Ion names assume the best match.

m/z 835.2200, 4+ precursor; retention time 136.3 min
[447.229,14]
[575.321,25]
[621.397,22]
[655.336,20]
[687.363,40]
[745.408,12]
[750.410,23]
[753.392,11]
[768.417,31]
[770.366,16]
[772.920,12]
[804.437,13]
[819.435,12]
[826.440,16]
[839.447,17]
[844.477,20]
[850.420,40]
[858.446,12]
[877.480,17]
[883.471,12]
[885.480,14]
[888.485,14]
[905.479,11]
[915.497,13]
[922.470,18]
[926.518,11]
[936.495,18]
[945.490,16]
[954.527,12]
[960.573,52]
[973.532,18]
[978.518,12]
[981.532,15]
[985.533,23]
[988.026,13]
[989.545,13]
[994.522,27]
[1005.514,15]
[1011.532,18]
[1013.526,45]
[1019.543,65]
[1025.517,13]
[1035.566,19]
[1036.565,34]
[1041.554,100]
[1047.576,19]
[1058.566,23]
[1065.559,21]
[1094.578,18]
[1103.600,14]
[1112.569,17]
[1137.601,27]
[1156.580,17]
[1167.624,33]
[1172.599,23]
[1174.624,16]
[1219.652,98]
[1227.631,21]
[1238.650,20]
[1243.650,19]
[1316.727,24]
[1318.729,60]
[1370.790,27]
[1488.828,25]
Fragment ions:
| m/z | ion |
|---|---|
| 770.366 | b7 |
| 888.485 | y19²⁺ |
| 915.497 | y20-NH3²⁺ |
| 945.490 | y10-NH3 |
| 973.532 | y21²⁺ |
| 978.518 | b9-H2O |
| 1019.543 | y11 |
| 1065.559 | b10-H2O |
| 1219.652 | y13 |
| 1316.727 | b27²⁺ |
| 1318.729 | y14 |
| 1488.828 | y16 |
Plausible peptides:
- DQAVENILLSPLVVASSLGLVSLGGKATTASQAK [60%]

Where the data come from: The sample comes from Mus musculus. Experimental condition: strain: CBB6F1; material: mandible (dentary); genotype: wild type; treatment: post-mortem at 21 °C; time: 24 h post-mortem. The proteins had been digested by trypsin. The data come from Q Exactive.